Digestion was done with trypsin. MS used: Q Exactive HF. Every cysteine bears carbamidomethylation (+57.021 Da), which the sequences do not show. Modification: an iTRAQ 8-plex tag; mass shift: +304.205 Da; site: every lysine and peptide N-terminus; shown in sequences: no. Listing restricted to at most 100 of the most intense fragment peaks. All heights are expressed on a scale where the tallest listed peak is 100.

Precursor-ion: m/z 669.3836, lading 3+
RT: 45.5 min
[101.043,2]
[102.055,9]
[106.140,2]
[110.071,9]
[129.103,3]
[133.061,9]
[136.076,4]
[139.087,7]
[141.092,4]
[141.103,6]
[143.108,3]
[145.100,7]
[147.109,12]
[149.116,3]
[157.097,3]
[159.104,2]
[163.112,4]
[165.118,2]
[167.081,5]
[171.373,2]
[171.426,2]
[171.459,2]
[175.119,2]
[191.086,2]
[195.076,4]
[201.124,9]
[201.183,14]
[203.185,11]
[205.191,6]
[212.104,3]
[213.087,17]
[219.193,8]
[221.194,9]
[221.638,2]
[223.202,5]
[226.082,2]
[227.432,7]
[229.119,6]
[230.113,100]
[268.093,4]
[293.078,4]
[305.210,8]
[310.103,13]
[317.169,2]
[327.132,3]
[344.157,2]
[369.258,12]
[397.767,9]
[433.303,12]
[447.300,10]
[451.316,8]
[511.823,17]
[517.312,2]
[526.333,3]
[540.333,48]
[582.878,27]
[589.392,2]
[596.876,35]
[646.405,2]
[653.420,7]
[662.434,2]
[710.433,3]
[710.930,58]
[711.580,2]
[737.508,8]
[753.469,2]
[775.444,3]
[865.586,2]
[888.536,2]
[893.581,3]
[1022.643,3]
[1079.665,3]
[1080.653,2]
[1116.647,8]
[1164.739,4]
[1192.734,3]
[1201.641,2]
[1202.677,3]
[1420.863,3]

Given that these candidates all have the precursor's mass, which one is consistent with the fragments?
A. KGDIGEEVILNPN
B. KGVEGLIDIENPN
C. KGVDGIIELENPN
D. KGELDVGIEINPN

Answer: B
Matched b and y ion counts: 11 for A, 16 for B, 10 for C and 9 for D.

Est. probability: 0.99
What each peak is: 133.061: y1, 230.113: y2, 344.157: y3, 737.508: b1, 369.258: b1^2, 397.767: b2^2, 893.581: b3, 447.300: b3^2, 1022.643: b4, 511.823: b4^2, 1079.665: b5, 540.333: b5^2, 1192.734: b6, 596.876: b6^2, 653.420: b7^2, 1420.863: b8, 710.930: b8^2, 212.104: y2-H2O, 213.087: y2-NH3, 327.132: y3-NH3, 865.586: a3, 129.103: int GV-CO, 157.097: int GV, 201.124: int VE-CO, 229.119: int VE, 102.055: E immonium, 305.210: cleaved tag